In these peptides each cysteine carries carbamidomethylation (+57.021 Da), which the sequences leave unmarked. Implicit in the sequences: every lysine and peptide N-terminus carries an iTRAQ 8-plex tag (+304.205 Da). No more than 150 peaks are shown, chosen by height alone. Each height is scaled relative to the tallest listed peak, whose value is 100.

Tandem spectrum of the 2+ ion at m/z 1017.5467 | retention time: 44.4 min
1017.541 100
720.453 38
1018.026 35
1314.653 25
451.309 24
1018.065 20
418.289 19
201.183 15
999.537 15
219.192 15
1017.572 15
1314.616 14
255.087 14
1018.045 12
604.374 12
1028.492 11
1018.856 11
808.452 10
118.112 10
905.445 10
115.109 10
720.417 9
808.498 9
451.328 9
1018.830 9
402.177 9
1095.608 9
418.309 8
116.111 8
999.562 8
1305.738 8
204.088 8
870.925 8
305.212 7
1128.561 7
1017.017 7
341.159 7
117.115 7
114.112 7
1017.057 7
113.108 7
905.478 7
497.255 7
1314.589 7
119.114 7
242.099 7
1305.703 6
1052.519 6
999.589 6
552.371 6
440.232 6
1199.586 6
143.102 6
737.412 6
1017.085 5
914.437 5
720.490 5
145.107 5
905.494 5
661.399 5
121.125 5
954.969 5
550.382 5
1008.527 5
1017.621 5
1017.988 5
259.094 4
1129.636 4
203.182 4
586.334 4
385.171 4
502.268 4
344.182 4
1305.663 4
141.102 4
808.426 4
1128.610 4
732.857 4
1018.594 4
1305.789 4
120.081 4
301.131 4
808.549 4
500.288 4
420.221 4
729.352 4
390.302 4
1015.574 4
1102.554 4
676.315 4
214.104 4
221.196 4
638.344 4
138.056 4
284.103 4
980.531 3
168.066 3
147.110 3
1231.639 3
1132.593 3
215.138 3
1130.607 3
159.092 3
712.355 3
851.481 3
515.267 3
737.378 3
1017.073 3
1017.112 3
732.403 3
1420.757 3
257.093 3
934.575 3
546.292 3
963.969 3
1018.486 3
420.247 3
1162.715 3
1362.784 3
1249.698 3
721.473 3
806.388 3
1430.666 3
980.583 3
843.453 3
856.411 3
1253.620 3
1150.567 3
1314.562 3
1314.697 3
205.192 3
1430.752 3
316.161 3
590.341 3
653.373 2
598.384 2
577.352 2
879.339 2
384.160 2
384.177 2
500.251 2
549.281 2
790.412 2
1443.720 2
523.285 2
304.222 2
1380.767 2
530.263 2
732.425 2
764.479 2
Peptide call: LWGEN[Deamidated]FFDPATK [0.90]
PTMs: deamidation on N5
Mass error: +3.4 ppm
Explained intensity: 32%
Backbone bonds with an ion: 9 of 11
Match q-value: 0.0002
Measured neutral mass: 2033.079 Da
Order not shown by the fragments: E4-N5, P9-A10
Labelled peaks:
  113.108 reporter ion
  114.112 reporter ion
  115.109 reporter ion
  116.111 reporter ion
  117.115 reporter ion
  118.112 reporter ion
  119.114 reporter ion
  159.092 imm(W)
  305.212 whole tag
  385.171 int DPAT
  390.302 a(1)
  418.289 b(1)
  451.309 y(1)
  552.371 y(2)
  604.374 b(2)
  661.399 b(3)
  720.453 y(4)
  905.478 b(5)
  1008.527 parent-H2O(2+)
  1017.541 parent(2+)
  1052.519 b(6)
  1129.636 y(7)
  1199.586 b(7)
  1314.616 b(8)

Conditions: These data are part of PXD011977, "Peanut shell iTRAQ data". Species of origin: Arachis hypogaea. Cleavage enzyme: trypsin. The experiment used TripleTOF 5600 as its mass spectrometer.